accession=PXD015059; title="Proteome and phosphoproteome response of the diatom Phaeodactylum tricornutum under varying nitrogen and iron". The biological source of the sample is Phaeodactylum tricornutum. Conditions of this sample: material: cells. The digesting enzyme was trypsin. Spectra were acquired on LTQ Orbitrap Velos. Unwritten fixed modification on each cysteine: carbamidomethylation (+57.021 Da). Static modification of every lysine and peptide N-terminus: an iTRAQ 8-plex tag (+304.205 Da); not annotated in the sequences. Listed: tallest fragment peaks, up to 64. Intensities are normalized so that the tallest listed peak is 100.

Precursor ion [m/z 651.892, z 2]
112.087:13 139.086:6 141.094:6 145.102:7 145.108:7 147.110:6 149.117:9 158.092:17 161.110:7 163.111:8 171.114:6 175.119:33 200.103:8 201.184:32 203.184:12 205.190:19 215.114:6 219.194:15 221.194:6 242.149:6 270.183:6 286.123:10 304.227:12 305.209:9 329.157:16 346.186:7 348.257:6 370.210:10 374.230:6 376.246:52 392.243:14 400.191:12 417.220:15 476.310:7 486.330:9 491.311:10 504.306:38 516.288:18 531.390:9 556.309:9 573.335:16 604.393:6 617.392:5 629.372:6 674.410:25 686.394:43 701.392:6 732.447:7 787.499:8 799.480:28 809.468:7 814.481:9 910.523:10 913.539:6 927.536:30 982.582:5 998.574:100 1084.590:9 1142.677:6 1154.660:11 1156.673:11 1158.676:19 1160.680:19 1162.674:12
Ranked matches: {"AQIGIVAGGGR": 0.99}
Mods: only the fixed ones
Molecular formula: C49[13C]7H99N18[15N]O16
Bond coverage: 8 of 10
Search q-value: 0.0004
Organism: Phaeodactylum tricornutum
Neutral mass: 1301.769 Da
Stretches of unproven order: none
Peak annotations: y1 = 175.12, y4 = 346.19, y5 = 417.22, y6 = 516.29, y7 = 629.37, y8 = 686.39, y9 = 799.48, y10 = 927.54, b1 = 376.25, b2 = 504.31, b3 = 617.39, b4 = 674.41, b5 = 787.50, y1-NH3 = 158.09, y2-NH3 = 215.11, y4-NH3 = 329.16, y5-NH3 = 400.19, a1 = 348.26, a2 = 476.31, IG internal = 171.11, QI internal = 242.15, GIV internal = 270.18, Imm-R-NH3 = 112.09